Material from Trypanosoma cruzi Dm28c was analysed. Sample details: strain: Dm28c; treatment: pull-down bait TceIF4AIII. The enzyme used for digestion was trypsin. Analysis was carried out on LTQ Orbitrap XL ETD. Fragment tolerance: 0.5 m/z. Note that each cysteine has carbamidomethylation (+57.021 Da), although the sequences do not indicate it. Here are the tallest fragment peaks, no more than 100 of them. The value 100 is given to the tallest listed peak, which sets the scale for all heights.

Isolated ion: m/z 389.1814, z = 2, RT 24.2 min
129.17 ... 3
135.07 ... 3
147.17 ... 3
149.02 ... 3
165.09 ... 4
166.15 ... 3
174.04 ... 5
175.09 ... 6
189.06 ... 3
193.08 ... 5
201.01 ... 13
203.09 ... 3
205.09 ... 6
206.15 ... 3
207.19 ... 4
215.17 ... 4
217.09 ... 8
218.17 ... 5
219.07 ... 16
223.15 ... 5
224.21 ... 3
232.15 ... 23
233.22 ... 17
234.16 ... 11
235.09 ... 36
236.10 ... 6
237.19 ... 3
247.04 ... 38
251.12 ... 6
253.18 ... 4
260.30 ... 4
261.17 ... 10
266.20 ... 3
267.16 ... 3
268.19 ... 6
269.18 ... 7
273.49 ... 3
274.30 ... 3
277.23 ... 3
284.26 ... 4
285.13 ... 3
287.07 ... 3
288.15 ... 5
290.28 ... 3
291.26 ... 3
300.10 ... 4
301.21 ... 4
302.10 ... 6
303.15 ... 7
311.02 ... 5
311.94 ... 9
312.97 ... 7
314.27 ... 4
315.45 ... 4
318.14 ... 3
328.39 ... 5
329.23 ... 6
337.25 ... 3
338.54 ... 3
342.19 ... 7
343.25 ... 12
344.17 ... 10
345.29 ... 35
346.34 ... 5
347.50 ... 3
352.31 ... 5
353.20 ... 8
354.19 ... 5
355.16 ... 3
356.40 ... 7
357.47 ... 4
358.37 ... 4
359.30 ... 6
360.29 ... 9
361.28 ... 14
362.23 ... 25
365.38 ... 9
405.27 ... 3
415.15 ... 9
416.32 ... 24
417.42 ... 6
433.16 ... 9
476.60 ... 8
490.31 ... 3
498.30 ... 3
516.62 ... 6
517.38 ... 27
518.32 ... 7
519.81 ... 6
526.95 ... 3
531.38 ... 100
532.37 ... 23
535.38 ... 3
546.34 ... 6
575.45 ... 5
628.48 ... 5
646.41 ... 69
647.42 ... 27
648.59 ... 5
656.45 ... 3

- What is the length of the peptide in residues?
  Residues: 7.

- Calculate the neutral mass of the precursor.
  That works out to 776.348 Da: (m/z − 1.00728) × 2.

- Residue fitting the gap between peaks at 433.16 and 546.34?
  Measured gap 113.18 versus residue mass 113.08: a match to leucine or isoleucine (L/I).

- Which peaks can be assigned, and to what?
  y_1 (175.09) | a_2 (219.07) | y_2 (232.15) | b_2 (247.04) | y_3 (345.29) | b_3 (362.23) | b_4-H2O (415.15) | y_4 (416.32) | y_4 isotope (417.42) | b_4 (433.16) | y_5 (531.38) | y_5 isotope (532.37) | b_5 (546.34) | y_6 (646.41) | y_6 isotope (647.42)

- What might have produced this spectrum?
  * MDDALGR (99%)

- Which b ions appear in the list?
  b2, b3, b4 and b5.

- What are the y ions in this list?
  y1, y2, y3, y4, y5 and y6.